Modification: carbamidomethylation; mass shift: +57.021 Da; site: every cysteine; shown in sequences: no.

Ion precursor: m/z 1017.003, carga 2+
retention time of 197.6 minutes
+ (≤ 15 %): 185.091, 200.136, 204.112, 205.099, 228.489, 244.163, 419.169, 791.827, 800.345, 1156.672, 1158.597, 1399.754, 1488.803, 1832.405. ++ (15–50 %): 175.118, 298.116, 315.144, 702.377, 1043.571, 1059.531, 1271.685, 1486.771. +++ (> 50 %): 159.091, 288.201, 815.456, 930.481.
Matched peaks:
y1 +R	175.118
y2 +L	288.201
y6	702.377
y7 +L	815.456
y8 +D	930.481
y9 +L	1043.571
y10 +L	1156.672
y11 +D	1271.685
y12 +Q	1399.754
y13 +S	1486.771
b3 +TMW	419.169
a2	205.099
internal-WQ	315.144
imm W	159.091
Candidates:
- TMWQSQDLLDLGLEDLR: 0.99
Modified residues: none | Calculated mass: 2031.9935 Da | Explained intensity: 79% | Bond coverage: 11 of 16 | Protein: 2'-5'-oligoadenylate synthase-like protein (OASL, Q15646) | Measured neutral mass: 2031.991 Da | Order not fixed by the main ion series: T1-W3, G12-D15

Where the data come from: Sample from Homo sapiens. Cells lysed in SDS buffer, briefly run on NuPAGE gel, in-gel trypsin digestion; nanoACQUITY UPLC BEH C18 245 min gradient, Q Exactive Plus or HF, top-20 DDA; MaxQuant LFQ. Recorded for this sample: material: cultured cells; medium: RPMI 1640 with 10% fetal calf serum. For digestion, trypsin was used. These are HCD spectra.